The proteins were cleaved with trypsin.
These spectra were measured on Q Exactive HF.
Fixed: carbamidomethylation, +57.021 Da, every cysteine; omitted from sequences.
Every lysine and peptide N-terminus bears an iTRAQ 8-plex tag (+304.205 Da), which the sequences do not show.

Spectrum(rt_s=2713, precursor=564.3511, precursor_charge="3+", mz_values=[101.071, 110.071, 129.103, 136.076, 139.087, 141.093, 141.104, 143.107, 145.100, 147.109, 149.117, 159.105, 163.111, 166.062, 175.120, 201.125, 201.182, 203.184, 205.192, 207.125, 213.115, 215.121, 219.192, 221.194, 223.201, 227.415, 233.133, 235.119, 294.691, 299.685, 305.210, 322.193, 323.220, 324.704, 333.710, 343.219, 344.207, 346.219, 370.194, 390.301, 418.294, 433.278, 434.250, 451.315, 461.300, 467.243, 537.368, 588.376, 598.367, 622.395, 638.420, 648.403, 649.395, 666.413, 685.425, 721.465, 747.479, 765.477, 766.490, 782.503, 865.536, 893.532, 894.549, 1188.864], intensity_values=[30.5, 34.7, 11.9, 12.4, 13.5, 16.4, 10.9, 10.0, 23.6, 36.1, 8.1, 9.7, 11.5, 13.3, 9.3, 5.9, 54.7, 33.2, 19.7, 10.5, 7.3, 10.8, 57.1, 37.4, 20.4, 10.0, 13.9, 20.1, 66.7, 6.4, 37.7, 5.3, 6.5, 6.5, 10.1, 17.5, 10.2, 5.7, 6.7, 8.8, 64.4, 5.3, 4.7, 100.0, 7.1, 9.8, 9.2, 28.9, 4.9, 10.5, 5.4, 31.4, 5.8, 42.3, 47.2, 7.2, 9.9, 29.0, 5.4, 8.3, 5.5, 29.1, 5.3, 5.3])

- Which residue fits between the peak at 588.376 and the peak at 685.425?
  The difference is 97.049, which corresponds to proline (P), residue mass 97.053.

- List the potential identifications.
  #1 LFTVQIPHK, firm

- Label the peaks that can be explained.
  451.315: y_1 +K; 588.376: y_2 +H; 294.691: y_2++; 685.425: y_3 +P; 343.219: y_3++; 418.294: b_1 +L; 666.413: b_3 +FT; 765.477: b_4 +V; 893.532: b_5 +Q; 648.403: b_3-H2O; 390.301: a_1; 537.368: a_2; 638.420: a_3; 865.536: a_5; 207.125: int(PH-CO); 235.119: int(PH); 101.071: imm(Q); 110.071: imm(H); 305.210: intact tag

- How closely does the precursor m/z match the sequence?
  The computed m/z is 564.3537; the error is therefore -4.5 ppm.

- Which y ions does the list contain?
  y1, y2 and y3.